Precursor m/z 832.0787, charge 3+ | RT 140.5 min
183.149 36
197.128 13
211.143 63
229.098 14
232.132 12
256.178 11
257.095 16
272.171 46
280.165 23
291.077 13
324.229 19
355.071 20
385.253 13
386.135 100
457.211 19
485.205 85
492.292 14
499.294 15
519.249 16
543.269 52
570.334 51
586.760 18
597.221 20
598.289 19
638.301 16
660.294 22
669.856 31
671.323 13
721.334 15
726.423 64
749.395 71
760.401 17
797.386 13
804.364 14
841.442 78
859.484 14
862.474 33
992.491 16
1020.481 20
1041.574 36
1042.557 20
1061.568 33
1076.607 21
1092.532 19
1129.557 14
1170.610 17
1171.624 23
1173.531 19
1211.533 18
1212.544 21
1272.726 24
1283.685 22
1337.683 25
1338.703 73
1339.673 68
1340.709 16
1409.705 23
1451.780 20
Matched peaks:
229.10	a2
257.10	b2
272.17	y2
385.25	y3
386.14	b3
457.21	a4
485.21	b4
499.29	y4
570.33	y5
598.29	b5
726.42	y7
797.39	b7
841.44	y8
1041.57	y10
1170.61	y11
1171.62	y11 13C
1211.53	b11
1212.54	b11 13C
1283.69	y12
1337.68	y13-17
Candidate: C[Pyro-carbamidomethyl]LEVLQANDNALESLDGVANLPR, probability 75%; alternatively none of these, probability 25%

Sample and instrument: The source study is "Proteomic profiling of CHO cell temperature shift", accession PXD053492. The sample under study is from Cricetulus griseus. Experimental condition: strain: CHO-K1 (monoclonal antibody producing); material: cells; medium: SFM-II; treatment: 37 °C (no shift). Digested with trypsin. Instrument used: Orbitrap Eclipse. Fragmentation used: HCD.